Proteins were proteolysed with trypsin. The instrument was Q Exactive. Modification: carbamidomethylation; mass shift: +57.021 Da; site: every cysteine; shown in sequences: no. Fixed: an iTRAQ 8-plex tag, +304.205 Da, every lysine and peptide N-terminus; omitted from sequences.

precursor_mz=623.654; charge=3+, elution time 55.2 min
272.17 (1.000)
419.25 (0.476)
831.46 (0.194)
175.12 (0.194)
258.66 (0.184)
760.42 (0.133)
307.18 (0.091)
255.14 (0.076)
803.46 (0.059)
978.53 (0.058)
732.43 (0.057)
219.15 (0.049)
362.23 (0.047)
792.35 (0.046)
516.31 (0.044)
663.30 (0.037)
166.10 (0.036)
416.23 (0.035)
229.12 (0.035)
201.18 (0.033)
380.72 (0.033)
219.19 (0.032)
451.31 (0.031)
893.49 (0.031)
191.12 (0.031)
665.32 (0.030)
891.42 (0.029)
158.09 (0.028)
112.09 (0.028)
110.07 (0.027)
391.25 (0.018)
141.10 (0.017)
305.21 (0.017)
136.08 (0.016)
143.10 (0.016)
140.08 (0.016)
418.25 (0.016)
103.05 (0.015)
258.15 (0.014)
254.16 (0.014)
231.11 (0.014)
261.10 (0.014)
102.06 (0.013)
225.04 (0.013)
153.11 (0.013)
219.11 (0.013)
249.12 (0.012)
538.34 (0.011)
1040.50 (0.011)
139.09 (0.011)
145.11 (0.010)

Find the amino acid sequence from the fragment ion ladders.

Precursor (3+) at m/z 623.654: neutral mass 1867.940 Da.

y fragments, read from the C-terminus, starting with one water and one proton (19.018):
y1 175.12: +156.10 = R
y2 272.17: +97.05 = P
y ion 663.30: +391.13 = residues left unassigned
y ion 792.35: +129.05 = E
y ion 891.42: +99.07 = V
Remaining mass between the last y ion and MH+: 977.53 = residues left unassigned

Reading from the N-terminal end, the b series starts at a proton (1.007):
b1 362.23: +361.22 = G with the terminal +304.21
b2 419.25: +57.02 = G
b3 516.31: +97.06 = P
b5 760.42: +244.11 = possibly F + P, or L/I + M
b6 831.46: +71.04 = A
b7 978.53: +147.07 = F

What the steps support is GGP[244.11 Da]AFVE[391.13 Da]PR; they leave the rest open.

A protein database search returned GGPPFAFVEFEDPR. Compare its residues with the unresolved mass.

- PF: calculated 244.121, observed 244.11
- FED: calculated 391.138, observed 391.13
Its calculated mass is 1867.941 Da, and the precursor gives 1867.940.

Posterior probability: 0.99
Interpreted peaks: 175.12 [y1], 272.17 [y2], 663.30 [y5], 792.35 [y6], 891.42 [y7], 362.23 [b1], 419.25 [b2], 516.31 [b3], 760.42 [b5], 831.46 [b6], 978.53 [b7], 158.09 [y1-NH3], 254.16 [y2-H2O], 255.14 [y2-NH3], 391.25 [a2], 732.43 [a5], 803.46 [a6], 191.12 [internal-FA-CO], 219.11 [internal-FA], 229.12 [internal-VE], 102.06 [Imm-E], 112.09 [Imm-R-NH3]